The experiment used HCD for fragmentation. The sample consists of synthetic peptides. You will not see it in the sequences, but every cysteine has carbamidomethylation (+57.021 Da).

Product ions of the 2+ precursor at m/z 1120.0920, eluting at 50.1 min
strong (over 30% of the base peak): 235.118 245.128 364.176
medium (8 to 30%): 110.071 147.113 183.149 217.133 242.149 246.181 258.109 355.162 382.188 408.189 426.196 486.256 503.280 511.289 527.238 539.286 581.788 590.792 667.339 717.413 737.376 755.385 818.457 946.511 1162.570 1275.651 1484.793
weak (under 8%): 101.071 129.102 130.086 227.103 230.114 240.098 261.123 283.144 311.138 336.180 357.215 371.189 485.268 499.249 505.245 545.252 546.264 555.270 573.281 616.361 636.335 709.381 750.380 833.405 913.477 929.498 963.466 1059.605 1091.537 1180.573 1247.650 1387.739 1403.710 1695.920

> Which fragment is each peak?
364.176 b3-H2O, 235.118 b2, 245.128 int. PF, 355.162 int. PEQ, 737.376 b6-H2O, 408.189 int. PFY, 426.196 int. PEQA, 110.071 imm. H, 1484.793 y13, 1162.570 b10-H2O, 667.339 int. PEQALQ, 246.181 y2, 147.113 y1, 217.133 int. PF-CO, 258.109 int. EQ, 755.385 b6, 382.188 b3, 1275.651 b11-H2O, 818.457 y7, 242.149 int. LQ, 503.280 y4, 590.792 b10++, 486.256 y4-NH3, 581.788 b10-H2O++, 527.238 b4-H2O, 717.413 y6, 946.511 y8, 261.123 int. YP, 227.103 int. PE, 283.144 int. FY-CO, 546.264 b9-H2O++, 230.114 int. QT, 129.102 y1-H2O, 505.245 int. PFYP, 963.466 b8-H2O, 545.252 b4, 357.215 y3-H2O, 311.138 int. FY, 1180.573 b10, 636.335 int. PIPEQA, 101.071 imm. Q, 485.268 y4-H2O, 130.086 y1-NH3, 1403.710 b12-H2O, 929.498 y16++, 1059.605 y9, 1091.537 b9-H2O, 555.270 b9++, 371.189 int. LQE, 616.361 y5, 240.098 int. EQ-H2O, 1387.739 y12

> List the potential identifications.
HPFYPIPEQALQTTLQEVK
Est. probability: 0.99

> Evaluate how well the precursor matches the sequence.
Error +0.4 ppm vs. calculated m/z 1120.0915.

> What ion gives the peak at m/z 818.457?
The ion y7 gives the peak at m/z 818.457; it corresponds to the last 7 residues (TTLQEVK), charge 1+.

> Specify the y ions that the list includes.
y1, y2, y4, y5, y6, y7, y8, y9, y12, y13 and y16.